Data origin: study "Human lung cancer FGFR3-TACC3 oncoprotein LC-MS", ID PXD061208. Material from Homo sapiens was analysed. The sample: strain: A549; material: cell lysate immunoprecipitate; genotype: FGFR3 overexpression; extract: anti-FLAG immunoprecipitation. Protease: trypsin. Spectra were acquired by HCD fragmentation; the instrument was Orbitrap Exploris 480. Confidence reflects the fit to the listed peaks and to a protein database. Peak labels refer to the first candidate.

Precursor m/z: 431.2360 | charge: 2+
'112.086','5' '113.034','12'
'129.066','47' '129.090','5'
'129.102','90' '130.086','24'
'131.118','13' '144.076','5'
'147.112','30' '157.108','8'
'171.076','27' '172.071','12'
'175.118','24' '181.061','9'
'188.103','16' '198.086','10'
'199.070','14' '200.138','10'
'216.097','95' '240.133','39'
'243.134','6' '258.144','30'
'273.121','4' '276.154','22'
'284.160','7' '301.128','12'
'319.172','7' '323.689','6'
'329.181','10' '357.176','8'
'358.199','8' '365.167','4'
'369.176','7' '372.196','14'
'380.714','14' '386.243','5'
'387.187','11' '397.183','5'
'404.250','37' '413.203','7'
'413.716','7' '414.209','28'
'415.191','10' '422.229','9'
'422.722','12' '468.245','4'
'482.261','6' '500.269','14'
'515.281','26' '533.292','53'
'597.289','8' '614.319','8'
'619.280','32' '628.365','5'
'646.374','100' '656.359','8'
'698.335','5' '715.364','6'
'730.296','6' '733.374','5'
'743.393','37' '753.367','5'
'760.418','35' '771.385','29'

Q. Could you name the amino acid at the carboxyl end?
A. That is lysine (K).

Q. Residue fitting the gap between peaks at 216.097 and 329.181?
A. A gap of 113.084 fits leucine or isoleucine (L/I), residue mass 113.084.

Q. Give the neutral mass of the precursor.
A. In daltons, 860.457, from (m/z − 1.00728) × 2.

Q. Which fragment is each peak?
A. 147.112 is y1, 276.154 is y2, 404.250 is y3, 533.292 is y4, 646.374 is y5, 323.689 is y5^2, 760.418 is y6, 380.714 is y6^2, 216.097 is b2, 329.181 is b3, 715.364 is b6, 129.102 is y1-18, 130.086 is y1-17, 258.144 is y2-18, 386.243 is y3-18, 515.281 is y4-18, 628.365 is y5-18, 743.393 is y6-17, 372.196 is y6-17^2, 198.086 is b2-18, 199.070 is b2-17, 698.335 is b6-17, 188.103 is a2, 422.229 is precursor-18^2, 422.722 is precursor-17^2, 243.134 is int. LE, 357.176 is int. NLE, 369.176 is int. EKE-18, 387.187 is int. EKE, 500.269 is int. LEKE

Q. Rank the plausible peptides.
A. TNLEKEK
Assignment confidence: very strong, 99%